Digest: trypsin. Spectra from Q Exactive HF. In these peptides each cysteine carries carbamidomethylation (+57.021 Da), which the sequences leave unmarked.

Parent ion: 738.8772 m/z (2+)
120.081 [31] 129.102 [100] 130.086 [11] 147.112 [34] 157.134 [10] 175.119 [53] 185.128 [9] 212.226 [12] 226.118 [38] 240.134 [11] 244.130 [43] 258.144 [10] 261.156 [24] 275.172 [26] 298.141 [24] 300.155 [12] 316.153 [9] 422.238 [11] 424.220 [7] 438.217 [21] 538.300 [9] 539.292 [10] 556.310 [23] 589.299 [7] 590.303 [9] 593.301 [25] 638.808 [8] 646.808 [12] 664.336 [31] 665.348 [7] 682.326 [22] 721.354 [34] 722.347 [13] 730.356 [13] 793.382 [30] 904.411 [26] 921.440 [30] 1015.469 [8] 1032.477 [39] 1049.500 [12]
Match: IADKQQEAGNFQK
Estimated confidence: 99%
Modified residues: none | Molecular formula: C63H101N19O22 | Monoisotopic mass: 1475.7369 Da | Mass error: +2.0 ppm | Share of listed intensity explained: 67% | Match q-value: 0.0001 | Measured neutral mass: 1475.740 Da
Peak annotations: 120.081: F immonium, 129.102: y(1)-H2O, 130.086: y(1)-NH3, 147.112: y(1), 157.134: a(2), 185.128: b(2), 244.130: DK internal, 258.144: y(2)-NH3, 275.172: y(2), 300.155: b(3), 422.238: y(3), 538.300: b(5)-H2O, 556.310: b(5), 589.299: y(10) 2+, 593.301: y(5), 646.808: y(11) 2+, 664.336: y(6), 682.326: y(12) 2+, 730.356: precursor-NH3 2+, 793.382: y(7), 904.411: y(8)-NH3, 921.440: y(8), 1032.477: y(9)-NH3, 1049.500: y(9)